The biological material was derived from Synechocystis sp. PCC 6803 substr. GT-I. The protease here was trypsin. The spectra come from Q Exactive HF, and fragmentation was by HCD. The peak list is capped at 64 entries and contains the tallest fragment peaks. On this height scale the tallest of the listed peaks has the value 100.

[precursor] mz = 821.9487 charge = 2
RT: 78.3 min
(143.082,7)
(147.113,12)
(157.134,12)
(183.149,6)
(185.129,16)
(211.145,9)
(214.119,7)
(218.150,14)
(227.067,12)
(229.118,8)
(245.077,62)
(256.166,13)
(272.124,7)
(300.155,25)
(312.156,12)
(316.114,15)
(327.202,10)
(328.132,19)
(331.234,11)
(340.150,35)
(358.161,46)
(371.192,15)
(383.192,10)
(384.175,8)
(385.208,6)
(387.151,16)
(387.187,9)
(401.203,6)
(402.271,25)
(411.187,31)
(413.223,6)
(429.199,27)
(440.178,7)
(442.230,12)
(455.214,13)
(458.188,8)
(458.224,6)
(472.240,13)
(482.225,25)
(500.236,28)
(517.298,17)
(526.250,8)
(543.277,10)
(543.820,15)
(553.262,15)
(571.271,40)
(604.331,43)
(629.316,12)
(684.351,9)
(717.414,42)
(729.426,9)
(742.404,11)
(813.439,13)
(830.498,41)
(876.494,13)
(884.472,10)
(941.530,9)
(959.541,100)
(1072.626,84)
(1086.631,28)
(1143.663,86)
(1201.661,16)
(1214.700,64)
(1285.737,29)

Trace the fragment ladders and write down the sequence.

Precursor (2+) at m/z 821.9487: neutral mass 1641.883 Da.

y series, reading in from the C-terminus, initial value water plus a proton (19.018):
y1 147.113: +128.095 = K
y2 218.150: +71.037 = A
y3 331.234: +113.084 = L/I
y4 402.271: +71.037 = A
y5 517.298: +115.027 = D
y6 604.331: +87.033 = S
y7 717.414: +113.083 = L/I
y8 830.498: +113.084 = L/I
y9 959.541: +129.043 = E
y10 1072.626: +113.085 = L/I
y11 1143.663: +71.037 = A
y12 1214.700: +71.037 = A
y13 1285.737: +71.037 = A
Mass difference, last y ion to MH+: 357.15 = a gap (residues unknown)

b series read N-terminus first; origin at a proton (1.007):
b2 245.077: +244.070 = possibly D + E, or M(+15.99) + P
b3 358.161: +113.084 = L/I
b4 429.199: +71.038 = A
b5 500.236: +71.037 = A
b6 571.271: +71.035 = A
b7 684.351: +113.080 = L/I

Sequence with mass gaps: <244.070>LAAALELLSDALAK. Any L could be I.

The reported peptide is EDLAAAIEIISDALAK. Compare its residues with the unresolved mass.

Gap 244.070 -> ED (244.070)
Whole peptide: calculated 1641.883 Da, measured 1641.883.

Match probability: 99%
Fragment assignments:
  143.082 int AA
  147.113 y1
  157.134 int LA-CO
  185.129 int LA
  214.119 int AAA
  218.150 y2
  227.067 b2-H2O
  229.118 int DL
  245.077 b2
  256.166 int LAA
  300.155 int DLA
  327.202 int LAAA
  331.234 y3
  340.150 b3-H2O
  358.161 b3
  371.192 int DLAA
  385.208 int AAIE
  387.187 int ISDA
  401.203 a4
  402.271 y4
  411.187 b4-H2O
  429.199 b4
  472.240 a5
  482.225 b5-H2O
  500.236 b5
  517.298 y5
  543.277 a6
  553.262 b6-H2O
  571.271 b6
  604.331 y6
  684.351 b7
  717.414 y7
  813.439 p-NH3^2
  830.498 y8
  941.530 y9-H2O
  959.541 y9
  1072.626 y10
  1143.663 y11
  1214.700 y12
  1285.737 y13